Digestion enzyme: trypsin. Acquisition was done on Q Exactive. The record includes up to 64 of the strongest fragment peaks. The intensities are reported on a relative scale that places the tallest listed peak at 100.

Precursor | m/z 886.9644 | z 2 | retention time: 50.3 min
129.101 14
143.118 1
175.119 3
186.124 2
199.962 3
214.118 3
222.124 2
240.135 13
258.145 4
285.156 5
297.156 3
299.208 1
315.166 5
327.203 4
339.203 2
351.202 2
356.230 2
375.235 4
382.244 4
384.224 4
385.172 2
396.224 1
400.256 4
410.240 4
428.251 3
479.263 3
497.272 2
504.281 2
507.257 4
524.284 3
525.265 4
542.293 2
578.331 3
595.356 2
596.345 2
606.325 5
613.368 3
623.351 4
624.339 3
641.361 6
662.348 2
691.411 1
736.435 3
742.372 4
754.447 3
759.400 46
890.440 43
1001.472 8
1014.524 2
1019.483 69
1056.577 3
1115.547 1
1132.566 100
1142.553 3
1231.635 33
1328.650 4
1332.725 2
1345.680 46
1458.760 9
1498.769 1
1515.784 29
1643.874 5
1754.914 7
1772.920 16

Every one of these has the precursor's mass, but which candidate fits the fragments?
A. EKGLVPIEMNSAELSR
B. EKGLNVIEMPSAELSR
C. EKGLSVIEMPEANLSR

Candidate B, EKGLNVIEMPSAELSR. Matched b and y ions: 11 for A, 20 for B and 9 for C.

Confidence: 0.99
Peak identities: 175.119 (y1+) | 186.124 (internal KG) | 214.118 (internal NV) | 240.135 (b2-H2O+) | 258.145 (b2+) | 285.156 (internal GLN) | 297.156 (b3-H2O+) | 299.208 (internal KGL) | 315.166 (b3+) | 327.203 (internal LNV) | 375.235 (y3+) | 384.224 (internal GLNV) | 385.172 (internal PSAE) | 400.256 (a4+) | 410.240 (b4-H2O+) | 428.251 (b4+) | 504.281 (y4+) | 524.284 (b5-H2O+) | 525.265 (b5-NH3+) | 542.293 (b5+) | 613.368 (a6+) | 623.351 (b6-H2O+) | 624.339 (b6-NH3+) | 641.361 (b6+) | 662.348 (y6+) | 736.435 (b7-H2O+) | 742.372 (y7-NH3+) | 754.447 (b7+) | 759.400 (y7+) | 890.440 (y8+) | 1001.472 (y9-H2O+) | 1014.524 (b9+) | 1019.483 (y9+) | 1115.547 (y10-NH3+) | 1132.566 (y10+) | 1231.635 (y11+) | 1328.650 (y12-NH3+) | 1345.680 (y12+) | 1458.760 (y13+) | 1498.769 (y14-NH3+) | 1515.784 (y14+) | 1643.874 (y15+) | 1772.920 (parent+)